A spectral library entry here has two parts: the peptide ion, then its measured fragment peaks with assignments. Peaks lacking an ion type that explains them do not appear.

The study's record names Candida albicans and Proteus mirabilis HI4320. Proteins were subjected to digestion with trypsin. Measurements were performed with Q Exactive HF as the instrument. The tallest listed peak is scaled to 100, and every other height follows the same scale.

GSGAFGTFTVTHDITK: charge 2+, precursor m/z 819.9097
120.081(100.0) immonium F
127.051(23.5) b2-H2O
129.103(23.0) y1-H2O
130.086(16.3) y1-NH3
147.113(28.1) y1
184.072(90.5) b3-H2O
202.082(38.5) b3
205.097(11.1) internal-FG
239.114(11.8) internal-TH
245.125(51.5) a4
248.160(27.0) y2
253.094(25.0) internal-HD
273.119(38.6) b4
354.141(33.8) internal-THD
361.245(15.6) y3
366.177(14.1) internal-HDI
402.176(11.5) b5-H2O
467.227(18.5) internal-THDI
476.272(23.5) y4
613.330(34.3) y5
714.379(46.3) y6
813.445(16.8) y7
914.492(21.6) y8
1061.556(20.3) y9
1219.634(22.3) y11
Posterior probability: 99%

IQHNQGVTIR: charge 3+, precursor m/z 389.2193
158.092(16.5) y1-NH3
175.119(100.0) y1
271.176(9.4) y2-NH3
288.203(13.6) y2
372.225(11.1) y3-NH3
380.166(8.4) internal-QHN
488.319(9.3) y4
545.341(24.5) y5
656.372(8.2) y6-NH3
673.398(7.6) y6
770.415(8.9) y7-NH3
787.440(16.4) y7
Posterior probability: 99%